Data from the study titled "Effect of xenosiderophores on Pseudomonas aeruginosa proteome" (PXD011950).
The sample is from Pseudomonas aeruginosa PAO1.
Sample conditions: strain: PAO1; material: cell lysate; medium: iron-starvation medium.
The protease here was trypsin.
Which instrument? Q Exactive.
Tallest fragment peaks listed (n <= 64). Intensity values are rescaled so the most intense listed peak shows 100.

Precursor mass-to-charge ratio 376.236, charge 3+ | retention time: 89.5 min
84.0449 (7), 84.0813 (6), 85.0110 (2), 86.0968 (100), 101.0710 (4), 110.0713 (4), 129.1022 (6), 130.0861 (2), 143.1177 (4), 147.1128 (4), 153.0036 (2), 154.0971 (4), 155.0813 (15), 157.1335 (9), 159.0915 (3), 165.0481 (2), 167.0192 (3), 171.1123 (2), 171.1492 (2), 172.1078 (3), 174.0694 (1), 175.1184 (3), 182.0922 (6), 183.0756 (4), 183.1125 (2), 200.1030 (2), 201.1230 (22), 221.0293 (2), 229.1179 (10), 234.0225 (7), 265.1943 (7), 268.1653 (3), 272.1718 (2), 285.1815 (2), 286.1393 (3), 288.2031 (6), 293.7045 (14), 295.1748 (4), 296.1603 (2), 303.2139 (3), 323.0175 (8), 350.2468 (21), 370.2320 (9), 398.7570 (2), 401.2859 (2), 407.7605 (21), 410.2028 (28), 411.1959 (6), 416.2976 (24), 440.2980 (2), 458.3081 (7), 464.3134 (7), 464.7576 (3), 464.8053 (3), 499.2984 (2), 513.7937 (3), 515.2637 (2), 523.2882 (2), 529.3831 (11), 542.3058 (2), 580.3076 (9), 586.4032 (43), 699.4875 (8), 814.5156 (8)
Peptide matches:
1. QAIDLGLLRK (prob. 0.50)
2. QALDLGLLRK (prob. 0.50)
Measured neutral mass: 1125.686 Da
Labelled peaks for the leading candidate:
84.0449 7 Imm-Q-17
84.0813 6 Imm-K-17
85.0110 2 ?
86.0968 100 Imm-L/I
101.0710 4 a(1)
110.0713 4 ?
129.1022 6 y(1)-18
130.0861 2 y(1)-17
143.1177 4 internal LG-28
147.1128 4 y(1)
153.0036 2 ?
154.0971 4 ?
155.0813 15 ?
157.1335 9 ?
159.0915 3 ?
165.0481 2 ?
167.0192 3 ?
171.1123 2 internal LG
171.1492 2 ?
172.1078 3 a(2)
174.0694 1 ?
175.1184 3 ?
182.0922 6 b(2)-18
183.0756 4 b(2)-17
183.1125 2 ?
200.1030 2 b(2)
201.1230 22 internal ID-28
221.0293 2 ?
229.1179 10 internal ID
234.0225 7 ?
265.1943 7 y(4)^2
268.1653 3 ?
272.1718 2 ?
285.1815 2 ?
286.1393 3 internal DLG
288.2031 6 ?
293.7045 14 y(5)^2
295.1748 4 b(3)-18
296.1603 2 b(3)-17
303.2139 3 y(2)
323.0175 8 ?
350.2468 21 y(6)^2
370.2320 9 parent-18^3
398.7570 2 y(7)-18^2
401.2859 2 ?
407.7605 21 y(7)^2
410.2028 28 b(4)-18
411.1959 6 ?
416.2976 24 y(3)
440.2980 2 internal GLLR
458.3081 7 ?
464.3134 7 ?
464.7576 3 ?
464.8053 3 ?
499.2984 2 ?
513.7937 3 ?
515.2637 2 ?
523.2882 2 b(5)-18
529.3831 11 y(4)
542.3058 2 ?
580.3076 9 b(6)-18
586.4032 43 y(5)
699.4875 8 y(6)
814.5156 8 y(7)